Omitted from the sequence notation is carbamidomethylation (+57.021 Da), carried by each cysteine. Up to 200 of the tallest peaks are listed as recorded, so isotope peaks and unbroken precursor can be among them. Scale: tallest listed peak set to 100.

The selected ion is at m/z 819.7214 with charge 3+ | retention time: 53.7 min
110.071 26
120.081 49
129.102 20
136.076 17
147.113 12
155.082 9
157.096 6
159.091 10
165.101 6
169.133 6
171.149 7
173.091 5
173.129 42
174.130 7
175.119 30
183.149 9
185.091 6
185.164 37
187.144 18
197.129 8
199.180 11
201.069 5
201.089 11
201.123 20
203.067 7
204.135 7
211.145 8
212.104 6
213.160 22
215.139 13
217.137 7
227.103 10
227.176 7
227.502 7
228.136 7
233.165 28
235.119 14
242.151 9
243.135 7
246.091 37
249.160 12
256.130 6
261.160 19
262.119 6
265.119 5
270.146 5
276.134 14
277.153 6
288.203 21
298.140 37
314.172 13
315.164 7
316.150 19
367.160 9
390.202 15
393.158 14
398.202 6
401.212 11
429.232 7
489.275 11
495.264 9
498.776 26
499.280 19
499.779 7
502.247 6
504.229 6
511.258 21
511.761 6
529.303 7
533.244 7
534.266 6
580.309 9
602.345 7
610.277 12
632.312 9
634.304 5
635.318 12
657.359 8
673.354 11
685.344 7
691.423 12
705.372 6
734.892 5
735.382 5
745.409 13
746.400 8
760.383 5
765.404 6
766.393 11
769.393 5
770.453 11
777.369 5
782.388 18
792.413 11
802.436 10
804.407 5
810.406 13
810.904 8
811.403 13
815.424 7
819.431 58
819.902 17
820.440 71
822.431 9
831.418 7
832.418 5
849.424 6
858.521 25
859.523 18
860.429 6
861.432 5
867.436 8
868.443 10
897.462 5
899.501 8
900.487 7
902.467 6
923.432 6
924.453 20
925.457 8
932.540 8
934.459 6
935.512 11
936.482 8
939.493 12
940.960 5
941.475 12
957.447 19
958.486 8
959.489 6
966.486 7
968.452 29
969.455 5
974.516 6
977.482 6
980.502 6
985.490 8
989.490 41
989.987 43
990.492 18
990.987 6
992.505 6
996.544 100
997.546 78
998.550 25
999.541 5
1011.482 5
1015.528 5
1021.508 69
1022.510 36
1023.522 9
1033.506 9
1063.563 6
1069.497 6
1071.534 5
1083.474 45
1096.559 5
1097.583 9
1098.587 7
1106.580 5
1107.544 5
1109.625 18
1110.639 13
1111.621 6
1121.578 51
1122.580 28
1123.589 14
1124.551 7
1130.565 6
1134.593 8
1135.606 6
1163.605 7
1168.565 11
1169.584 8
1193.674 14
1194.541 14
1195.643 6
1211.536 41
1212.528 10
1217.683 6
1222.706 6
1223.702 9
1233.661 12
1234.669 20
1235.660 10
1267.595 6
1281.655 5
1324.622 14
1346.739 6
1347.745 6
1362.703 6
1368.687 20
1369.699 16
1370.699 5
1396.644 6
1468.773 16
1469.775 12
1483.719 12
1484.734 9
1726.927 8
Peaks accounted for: [(1021.508, "y8"), (120.081, "F immonium"), (989.987, "y17²⁺+i"), (989.490, "y17²⁺"), (246.091, "b2"), (298.140, "internal N(deam)SL-H2O"), (1022.510, "y8+i"), (175.119, "y1"), (511.258, "y8²⁺"), (924.453, "y7"), (1368.687, "y11"), (316.150, "internal N(deam)SL"), (990.492, "y17²⁺+2i"), (136.076, "Y immonium"), (1369.699, "y11+i"), (393.158, "b3"), (1483.719, "y12"), (766.393, "y5"), (1168.565, "y9"), (159.091, "W immonium"), (580.309, "y4"), (367.160, "internal PPGD"), (1023.522, "y8+2i"), (1484.734, "y12+i"), (867.436, "y6"), (925.457, "y7+i"), (502.247, "y8-H2O²⁺"), (990.987, "y17²⁺+3i"), (849.424, "y6-H2O"), (398.202, "internal PGDK"), (256.130, "internal PGT"), (511.761, "y8²⁺+i"), (940.960, "y16²⁺"), (1281.655, "y10"), (1370.699, "y11+2i")]
Hits:
1. MNFSPPGDKN(deam)SLFPGTWYLER	high
PTMs: deamidation on N10
Chemical formula: C113H161N27O33S
Precursor error: -1.9 ppm
Bond coverage: 14 of 20
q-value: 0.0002
From protein: Hydroxymethylglutaryl-CoA synthase, mitochondrial (HMGCS2, Q2KIE6)
Protein positions: 474-494
Precursor neutral mass: 2456.142 Da

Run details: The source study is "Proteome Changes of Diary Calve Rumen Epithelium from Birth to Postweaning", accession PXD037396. Organism: Bos taurus. Sample details: strain: Holstein; material: rumen epithelium. The digesting enzyme was trypsin. How were the spectra acquired? On Q Exactive HF, using HCD.